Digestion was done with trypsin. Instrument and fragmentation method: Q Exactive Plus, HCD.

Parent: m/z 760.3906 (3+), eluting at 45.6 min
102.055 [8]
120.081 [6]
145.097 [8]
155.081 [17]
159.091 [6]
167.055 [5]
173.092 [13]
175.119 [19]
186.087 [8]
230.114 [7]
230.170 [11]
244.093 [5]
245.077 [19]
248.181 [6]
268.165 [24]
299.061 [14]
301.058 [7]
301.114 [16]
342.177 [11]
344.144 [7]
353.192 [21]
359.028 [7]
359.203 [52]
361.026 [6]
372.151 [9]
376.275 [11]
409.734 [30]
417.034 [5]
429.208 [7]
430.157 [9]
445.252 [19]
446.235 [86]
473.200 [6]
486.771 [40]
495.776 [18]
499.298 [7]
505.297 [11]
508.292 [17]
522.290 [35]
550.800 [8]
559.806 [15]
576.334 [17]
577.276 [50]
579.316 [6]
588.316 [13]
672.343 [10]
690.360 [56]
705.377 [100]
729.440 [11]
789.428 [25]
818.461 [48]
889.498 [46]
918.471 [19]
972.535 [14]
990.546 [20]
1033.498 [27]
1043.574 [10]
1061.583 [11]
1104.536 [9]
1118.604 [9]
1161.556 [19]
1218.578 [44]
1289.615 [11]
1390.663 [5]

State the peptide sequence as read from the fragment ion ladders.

Precursor m/z = 760.3906, charge = 3+, neutral mass = 2278.150 Da.

y series | from C-terminus | start H2O + H+ (19.018):
y1 175.119: +156.101 = R
y3 359.203: +184.084 = a gap (could be P + S, in either order)
y4 446.235: +87.032 = S
y5 577.276: +131.041 = M
y6 690.360: +113.084 = L/I
y7 789.428: +99.068 = V
y8 918.471: +129.043 = E
y9 1033.498: +115.027 = D
y10 1104.536: +71.038 = A
y11 1161.556: +57.020 = G
y12 1218.578: +57.022 = G
y13 1289.615: +71.037 = A
y14 1390.663: +101.048 = T
Remaining mass between the last y ion and MH+: 888.49 = an open gap

b ions, from the N-terminus, starting at a proton (1.007):
b2 505.297: +504.290 = a gap (could be F + Q, after taking off the terminal +229.16, in either order)
b3 576.334: +71.037 = A
b4 705.377: +129.043 = E
b5 818.461: +113.084 = L/I
b6 889.498: +71.037 = A
b7 990.546: +101.048 = T
b8 1061.583: +71.037 = A
b9 1118.604: +57.021 = G

The steps fix {504.290}AELATAGGADEVLMS{184.084}R, where a mass stands for residues that they leave open. Any L could be I.

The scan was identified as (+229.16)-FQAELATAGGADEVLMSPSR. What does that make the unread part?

(+229.16)-FQ accounts for the 504.290 gap (calc. 504.290).
PS accounts for the 184.084 gap (calc. 184.085).
Peptide mass: 2278.147 Da (calculated).

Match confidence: high, 99%
Explained peaks:
mz,ion
705.377,b(4)+
446.235,y(4)+
690.360,y(6)+
359.203,y(3)+
577.276,y(5)+
818.461,b(5)+
889.498,b(6)+
1218.578,y(12)+
1033.498,y(9)+
789.428,y(7)+
990.546,b(7)+
1161.556,y(11)+
918.471,y(8)+
245.077,internal DE
175.119,y(1)+
576.334,b(3)+
155.081,internal AT-H2O
301.114,internal GGAD
972.535,b(7)-H2O+
173.092,internal AT
342.177,y(3)-NH3+
1061.583,b(8)+
505.297,b(2)+
1289.615,y(13)+
230.170,intact tag
1043.574,b(8)-H2O+
672.343,y(6)-H2O+
1104.536,y(10)+
1118.604,b(9)+
102.055,imm. E
145.097,internal AT-CO
186.087,internal AGG
344.144,internal DEV
230.114,internal TAG
429.208,y(4)-NH3+
120.081,imm. F
244.093,internal GAD
1390.663,y(14)+